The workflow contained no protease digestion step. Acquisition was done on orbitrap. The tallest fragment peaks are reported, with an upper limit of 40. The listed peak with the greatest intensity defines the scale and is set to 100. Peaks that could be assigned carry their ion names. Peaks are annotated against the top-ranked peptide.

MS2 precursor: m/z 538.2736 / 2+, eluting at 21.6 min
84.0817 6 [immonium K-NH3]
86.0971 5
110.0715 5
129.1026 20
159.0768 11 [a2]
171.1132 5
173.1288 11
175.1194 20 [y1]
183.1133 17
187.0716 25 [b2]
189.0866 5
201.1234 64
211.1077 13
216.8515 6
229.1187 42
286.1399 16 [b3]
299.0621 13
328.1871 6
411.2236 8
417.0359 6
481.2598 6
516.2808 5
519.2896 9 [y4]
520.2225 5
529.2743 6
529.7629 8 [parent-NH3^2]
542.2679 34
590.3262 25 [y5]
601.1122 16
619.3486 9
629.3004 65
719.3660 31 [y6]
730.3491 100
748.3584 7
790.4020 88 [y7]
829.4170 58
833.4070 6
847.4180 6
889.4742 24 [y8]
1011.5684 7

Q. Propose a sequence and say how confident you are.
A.
* DAVAEASKER, probability 0.99

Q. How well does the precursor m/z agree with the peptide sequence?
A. Error in ppm: +1.9 (calculated m/z 538.2726).